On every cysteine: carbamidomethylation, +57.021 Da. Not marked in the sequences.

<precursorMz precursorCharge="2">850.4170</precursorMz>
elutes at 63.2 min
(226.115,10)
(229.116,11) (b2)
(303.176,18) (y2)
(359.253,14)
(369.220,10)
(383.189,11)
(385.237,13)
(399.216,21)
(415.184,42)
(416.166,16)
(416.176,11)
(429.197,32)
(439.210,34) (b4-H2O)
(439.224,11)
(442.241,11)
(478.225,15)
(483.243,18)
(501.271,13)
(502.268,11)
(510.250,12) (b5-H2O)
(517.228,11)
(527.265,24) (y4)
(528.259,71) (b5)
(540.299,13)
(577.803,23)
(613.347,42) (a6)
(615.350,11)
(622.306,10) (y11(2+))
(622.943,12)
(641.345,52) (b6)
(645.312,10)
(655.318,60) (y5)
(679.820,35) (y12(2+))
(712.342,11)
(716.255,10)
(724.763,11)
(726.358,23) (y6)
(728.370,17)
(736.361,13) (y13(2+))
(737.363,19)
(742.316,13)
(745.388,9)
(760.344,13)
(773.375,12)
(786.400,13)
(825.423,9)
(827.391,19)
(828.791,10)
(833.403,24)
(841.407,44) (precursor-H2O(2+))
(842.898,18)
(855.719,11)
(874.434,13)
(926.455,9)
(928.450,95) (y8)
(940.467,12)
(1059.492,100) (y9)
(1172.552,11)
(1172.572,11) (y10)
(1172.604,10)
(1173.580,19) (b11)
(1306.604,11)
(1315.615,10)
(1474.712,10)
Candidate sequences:
* EVIDAIMTTAQSHQR (confidence 0.99)
Modifications: none; Elemental formula: C70H118N22O25S; Calculated monoisotopic mass: 1698.8359 Da; Precursor error: -9.7 ppm; Matched intensity: 51%; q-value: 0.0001; Neutral mass: 1698.819 Da; Specificity: one end was not made by the enzyme; Order taken from the database: E1-V2, S12-H13, Q14-R15

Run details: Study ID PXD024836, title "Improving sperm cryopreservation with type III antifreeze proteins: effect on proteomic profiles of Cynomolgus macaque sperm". The peptides result from digestion with trypsin. MS/MS acquired on timsTOF Pro.